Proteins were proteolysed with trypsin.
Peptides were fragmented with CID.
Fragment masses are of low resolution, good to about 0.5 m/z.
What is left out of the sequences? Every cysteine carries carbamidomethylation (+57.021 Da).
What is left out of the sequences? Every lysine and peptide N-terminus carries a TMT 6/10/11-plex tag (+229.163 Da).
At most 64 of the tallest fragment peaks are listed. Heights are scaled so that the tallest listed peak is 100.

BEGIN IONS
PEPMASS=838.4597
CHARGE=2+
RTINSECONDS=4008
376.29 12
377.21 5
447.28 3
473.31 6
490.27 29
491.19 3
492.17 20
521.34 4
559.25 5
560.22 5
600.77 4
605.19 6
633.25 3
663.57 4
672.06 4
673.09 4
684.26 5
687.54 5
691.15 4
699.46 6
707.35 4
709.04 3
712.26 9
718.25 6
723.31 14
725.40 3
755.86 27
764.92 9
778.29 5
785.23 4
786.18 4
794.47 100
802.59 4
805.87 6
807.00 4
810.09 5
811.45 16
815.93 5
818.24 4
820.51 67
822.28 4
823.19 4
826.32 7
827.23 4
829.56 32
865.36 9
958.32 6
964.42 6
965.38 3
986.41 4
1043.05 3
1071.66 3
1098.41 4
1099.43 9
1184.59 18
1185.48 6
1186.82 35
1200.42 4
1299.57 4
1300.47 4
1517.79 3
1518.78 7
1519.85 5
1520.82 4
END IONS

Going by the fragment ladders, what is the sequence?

The precursor appears at m/z 838.4597 with charge 2+; its neutral mass is 1674.905 Da.

The y ions, taken from the C-terminus, build up from water plus a proton (19.018):
y1 376.29: +357.27 = K(+229.16)
y2 490.27: +113.98 = N
y3 605.19: +114.92 = D
y4 718.25: +113.06 = L/I
y5 865.36: +147.11 = F
y6 964.42: +99.06 = V
y8 1184.59: +220.17 = a mass that would fit G + Y
y9 1299.57: +114.98 = D
Intact peptide (MH+) less the final y ion: 376.34 = F with the terminal +229.16

Stepping through the b ions from the N-terminus, beginning from a proton (1.007):
b2 492.17: +491.16 = a mass that would fit D + F, or D + M(+15.99), or M + M, or V + Y, after taking off the terminal +229.16
b4 712.26: +220.09 = a mass that would fit G + Y
b5 811.45: +99.19 = V
b6 958.32: +146.87 = F
b7 1071.66: +113.34 = L/I
b8 1186.82: +115.16 = D
Interval from the last b ion to the full peptide (MH+ less H2O): 471.08 = a mass that would fit K(+229.16) + N

These singly charged ions give only part of the sequence: FD<gap 220.09>VFLDNK. L = Leu or Ile.

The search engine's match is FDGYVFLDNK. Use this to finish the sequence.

220.09 = GY (calculated 220.085)
Whole peptide: calculated 1674.902 Da, measured 1674.905.

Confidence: 99%
Interpreted peaks:
376.29: y1
490.27: y2
491.19: y2 M+1
492.17: b2
521.34: a3
605.19: y3
684.26: a4
712.26: b4
718.25: y4
811.45: b5
829.56: prec-H2O++
865.36: y5
958.32: b6
964.42: y6
965.38: y6 M+1
1071.66: b7
1184.59: y8
1185.48: y8 M+1
1186.82: b8
1299.57: y9